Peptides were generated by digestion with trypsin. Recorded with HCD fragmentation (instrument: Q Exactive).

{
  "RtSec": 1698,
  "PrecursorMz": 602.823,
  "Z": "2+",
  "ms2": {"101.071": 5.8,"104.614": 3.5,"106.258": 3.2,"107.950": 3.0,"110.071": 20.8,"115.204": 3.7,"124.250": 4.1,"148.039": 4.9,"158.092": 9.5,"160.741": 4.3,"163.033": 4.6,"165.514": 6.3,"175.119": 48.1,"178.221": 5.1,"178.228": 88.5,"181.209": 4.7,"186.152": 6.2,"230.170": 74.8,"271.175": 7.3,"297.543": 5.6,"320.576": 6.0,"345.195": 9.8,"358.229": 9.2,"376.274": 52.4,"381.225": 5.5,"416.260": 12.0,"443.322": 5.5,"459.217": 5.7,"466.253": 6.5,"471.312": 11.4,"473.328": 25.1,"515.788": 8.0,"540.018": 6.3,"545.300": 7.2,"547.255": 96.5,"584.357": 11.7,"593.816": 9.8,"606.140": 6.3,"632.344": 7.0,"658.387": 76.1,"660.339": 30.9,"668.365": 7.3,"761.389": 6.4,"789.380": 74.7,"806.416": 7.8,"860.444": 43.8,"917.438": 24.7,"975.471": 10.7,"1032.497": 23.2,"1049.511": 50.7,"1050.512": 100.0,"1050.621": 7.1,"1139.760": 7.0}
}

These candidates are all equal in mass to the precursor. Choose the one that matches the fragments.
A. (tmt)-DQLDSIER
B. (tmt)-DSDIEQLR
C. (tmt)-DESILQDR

Candidate B, (tmt)-DSDIEQLR. Totals of matched b and y ions: 3 for A, 10 for B and 3 for C.

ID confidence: very high
Fragment matches:
| m/z | ion |
|---|---|
| 175.119 | y1+ |
| 416.260 | y3+ |
| 545.300 | y4+ |
| 658.387 | y5+ |
| 860.444 | y7+ |
| 345.195 | b1+ |
| 547.255 | b3+ |
| 660.339 | b4+ |
| 789.380 | b5+ |
| 917.438 | b6+ |
| 158.092 | y1-NH3+ |
| 271.175 | y2-NH3+ |
| 632.344 | a4+ |
| 761.389 | a5+ |
| 593.816 | parent-H2O++ |
| 101.071 | immonium Q |
| 230.170 | cleaved tag |